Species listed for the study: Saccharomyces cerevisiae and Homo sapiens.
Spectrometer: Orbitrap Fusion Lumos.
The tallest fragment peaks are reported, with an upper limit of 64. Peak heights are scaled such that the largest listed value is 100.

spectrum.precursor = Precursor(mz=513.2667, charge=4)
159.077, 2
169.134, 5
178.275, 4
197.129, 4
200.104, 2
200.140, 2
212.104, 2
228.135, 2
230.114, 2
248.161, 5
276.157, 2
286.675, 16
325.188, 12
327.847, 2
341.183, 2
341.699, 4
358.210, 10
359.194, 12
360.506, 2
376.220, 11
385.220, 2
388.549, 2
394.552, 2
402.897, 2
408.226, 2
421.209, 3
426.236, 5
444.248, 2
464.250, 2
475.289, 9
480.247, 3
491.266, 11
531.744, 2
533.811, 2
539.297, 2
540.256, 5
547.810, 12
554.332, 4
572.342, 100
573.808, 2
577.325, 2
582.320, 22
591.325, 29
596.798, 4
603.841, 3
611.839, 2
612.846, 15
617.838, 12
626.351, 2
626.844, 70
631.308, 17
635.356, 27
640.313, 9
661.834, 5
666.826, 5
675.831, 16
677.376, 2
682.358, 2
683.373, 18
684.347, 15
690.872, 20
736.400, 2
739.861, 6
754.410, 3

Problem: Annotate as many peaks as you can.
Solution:
m/z 248.161: y2 +TK
m/z 376.220: y3 +Q
m/z 475.289: y4 +V
m/z 572.342: y5 +P
m/z 286.675: y5++
m/z 228.135: b2 +NL
m/z 540.256: b8++
m/z 360.506: b8+++
m/z 596.798: b9++ +L
m/z 640.313: b10++ +S
m/z 675.831: b11++ +A
m/z 739.861: b12++ +Q
m/z 358.210: y3-H2O
m/z 359.194: y3-NH3
m/z 554.332: y5-H2O
m/z 683.373: y6-NH3
m/z 341.699: y6-H2O++
m/z 754.410: y7-NH3
m/z 491.266: b8-H3PO4++
m/z 531.744: b8-NH3++
m/z 547.810: b9-H3PO4++
m/z 591.325: b10-H3PO4++
m/z 631.308: b10-H2O++
m/z 626.844: b11-H3PO4++
m/z 666.826: b11-H2O++
m/z 690.872: b12-H3PO4++
m/z 200.140: a2
m/z 159.077: SA internal
m/z 169.134: PV-CO internal
m/z 197.129: PV internal
m/z 200.104: AQ internal
m/z 212.104: QT-H2O internal
m/z 230.114: QT internal
m/z 325.188: QPV internal
m/z 426.236: PVQT internal

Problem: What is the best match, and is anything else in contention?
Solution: NLRKS[Phospho]REDLSAQPVQTK
Confidence: 0.99

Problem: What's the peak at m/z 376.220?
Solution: m/z 376.220 is assigned as y3, that is, the last 3 residues (QTK), charge 1+.

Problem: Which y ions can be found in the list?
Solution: y2, y3, y4 and y5.